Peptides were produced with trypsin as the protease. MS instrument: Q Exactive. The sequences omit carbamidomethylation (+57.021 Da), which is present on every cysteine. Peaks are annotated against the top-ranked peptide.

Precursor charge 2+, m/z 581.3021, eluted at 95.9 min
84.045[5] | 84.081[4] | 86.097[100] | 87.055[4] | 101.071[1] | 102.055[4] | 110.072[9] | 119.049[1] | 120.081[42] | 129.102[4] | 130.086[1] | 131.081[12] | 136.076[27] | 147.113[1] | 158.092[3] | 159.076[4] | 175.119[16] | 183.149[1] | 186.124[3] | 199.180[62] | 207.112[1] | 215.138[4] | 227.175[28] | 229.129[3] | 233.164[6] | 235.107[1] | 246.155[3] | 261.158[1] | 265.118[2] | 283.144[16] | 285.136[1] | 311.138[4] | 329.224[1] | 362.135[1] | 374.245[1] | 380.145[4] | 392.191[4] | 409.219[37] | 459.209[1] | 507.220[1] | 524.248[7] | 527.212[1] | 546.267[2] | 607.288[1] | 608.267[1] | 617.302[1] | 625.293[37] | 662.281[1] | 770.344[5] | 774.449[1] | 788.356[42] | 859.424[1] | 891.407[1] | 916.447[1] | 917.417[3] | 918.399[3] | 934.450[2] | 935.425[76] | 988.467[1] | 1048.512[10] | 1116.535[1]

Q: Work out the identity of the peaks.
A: y1 175.119, y2 246.155, y3 409.219, y4 524.248, y5 625.293, y6 788.356, y7 935.425, y8 1048.512, b2 227.175, b3 374.245, b7 916.447, y1-NH3 158.092, y2-NH3 229.129, y3-NH3 392.191, y4-NH3 507.220, y5-H2O 607.288, y5-NH3 608.267, y6-H2O 770.344, y7-H2O 917.417, y7-NH3 918.399, y7-H2O(2+) 459.209, a2 199.180, internal YA-CO 207.112, internal LF-CO 233.164, internal YA 235.107, internal LF 261.158, internal YT 265.118, internal FY-CO 283.144, internal FY 311.138, internal YTD-H2O 362.135, internal YTD 380.145, internal FYTD 527.212, imm L/I 86.097, imm F 120.081, imm Y 136.076

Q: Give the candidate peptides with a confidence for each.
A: LLFYTDYAR
Reliability: very high, 99%